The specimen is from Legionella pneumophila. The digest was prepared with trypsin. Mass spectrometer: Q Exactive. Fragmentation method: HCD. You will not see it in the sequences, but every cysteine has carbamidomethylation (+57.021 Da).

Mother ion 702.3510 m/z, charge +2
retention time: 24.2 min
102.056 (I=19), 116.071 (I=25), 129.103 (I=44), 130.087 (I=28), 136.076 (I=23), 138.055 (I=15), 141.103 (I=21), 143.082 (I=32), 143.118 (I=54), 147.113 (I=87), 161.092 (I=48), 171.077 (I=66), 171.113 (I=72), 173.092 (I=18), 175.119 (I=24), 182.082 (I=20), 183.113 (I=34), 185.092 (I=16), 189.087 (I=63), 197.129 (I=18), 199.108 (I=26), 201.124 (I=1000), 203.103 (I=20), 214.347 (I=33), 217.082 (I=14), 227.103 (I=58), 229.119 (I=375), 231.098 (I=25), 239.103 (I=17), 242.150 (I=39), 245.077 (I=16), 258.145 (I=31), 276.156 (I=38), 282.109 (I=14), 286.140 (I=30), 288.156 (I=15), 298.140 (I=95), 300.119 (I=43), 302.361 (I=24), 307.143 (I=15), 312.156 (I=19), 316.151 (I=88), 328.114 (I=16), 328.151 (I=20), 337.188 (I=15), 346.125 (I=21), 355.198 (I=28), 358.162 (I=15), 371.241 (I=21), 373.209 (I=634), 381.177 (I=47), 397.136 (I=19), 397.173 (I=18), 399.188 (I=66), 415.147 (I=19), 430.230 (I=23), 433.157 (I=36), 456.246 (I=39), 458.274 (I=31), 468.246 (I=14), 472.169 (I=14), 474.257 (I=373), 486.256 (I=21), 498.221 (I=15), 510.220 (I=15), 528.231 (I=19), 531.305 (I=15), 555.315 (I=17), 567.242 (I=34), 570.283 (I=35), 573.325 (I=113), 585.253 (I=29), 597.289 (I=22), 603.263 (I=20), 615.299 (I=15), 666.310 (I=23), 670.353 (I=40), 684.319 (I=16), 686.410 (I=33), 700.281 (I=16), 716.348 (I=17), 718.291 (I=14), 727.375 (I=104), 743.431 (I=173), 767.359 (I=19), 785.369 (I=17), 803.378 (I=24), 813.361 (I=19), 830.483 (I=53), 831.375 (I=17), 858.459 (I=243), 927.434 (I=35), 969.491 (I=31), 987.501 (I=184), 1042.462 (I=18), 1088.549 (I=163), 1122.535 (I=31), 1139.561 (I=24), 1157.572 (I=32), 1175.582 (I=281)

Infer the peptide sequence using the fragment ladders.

The precursor m/z of 702.3510 at charge 2+ translates to a neutral mass of 1402.687 Da.

y-ion series, C-terminus onward, starting at 19.018 (water plus a proton):
y1 147.113: +128.095 = K
y2 276.156: +129.043 = E
y3 373.209: +97.053 = P
y4 474.257: +101.048 = T
y5 573.325: +99.068 = V
y6 686.410: +113.085 = L/I
y7 743.431: +57.021 = G
y8 858.459: +115.028 = D
y9 987.501: +129.042 = E
y10 1088.549: +101.048 = T
y11 1175.582: +87.033 = S
What is left from the last y ion to MH+: 228.11 = a gap that may be D + L/I, or E + V, or M + P (this step gives no order)

b series, N-terminal residue first, counted from a proton (1.007):
b2 229.119: +228.112 = a gap that may be D + L/I, or E + V, or M + P (this step gives no order)
b3 316.151: +87.032 = S
b? 718.291: +402.140 = a gap that this step does not resolve
b? 831.375: +113.084 = L/I

Reading, N- to C-terminus: [gap 228.112]STEDGLVTPEK (unresolved stretches are given as masses). Mass does not tell L from I, so L stands for either.

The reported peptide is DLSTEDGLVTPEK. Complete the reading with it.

228.112 = DL (calculated 228.111)
The whole peptide comes to 1402.683 Da, against 1402.687 measured.

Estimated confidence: secure, 99%
Matched peaks: 147.11 y1+ | 276.16 y2+ | 373.21 y3+ | 474.26 y4+ | 573.33 y5+ | 686.41 y6+ | 743.43 y7+ | 858.46 y8+ | 987.50 y9+ | 1088.55 y10+ | 1175.58 y11+ | 229.12 b2+ | 316.15 b3+ | 718.29 b7+ | 831.38 b8+ | 129.10 y1-H2O+ | 130.09 y1-NH3+ | 258.15 y2-H2O+ | 355.20 y3-H2O+ | 456.25 y4-H2O+ | 555.32 y5-H2O+ | 969.49 y9-H2O+ | 1157.57 y11-H2O+ | 298.14 b3-H2O+ | 399.19 b4-H2O+ | 528.23 b5-H2O+ | 700.28 b7-H2O+ | 813.36 b8-H2O+ | 201.12 a2+ | 288.16 a3+ | 803.38 a8+ | 143.12 GL-CO internal | 161.09 ST-CO internal | 171.08 ST-H2O internal | 171.11 GL internal | 189.09 ST internal | 199.11 TP internal | 203.10 TE-CO internal | 217.08 ED-CO internal | 227.10 PE internal | 231.10 TE internal | 245.08 ED internal | 286.14 DGL internal | 328.11 TED-H2O internal | 328.15 TPE internal | 346.13 TED internal | 433.16 STED internal | 102.06 imm(E)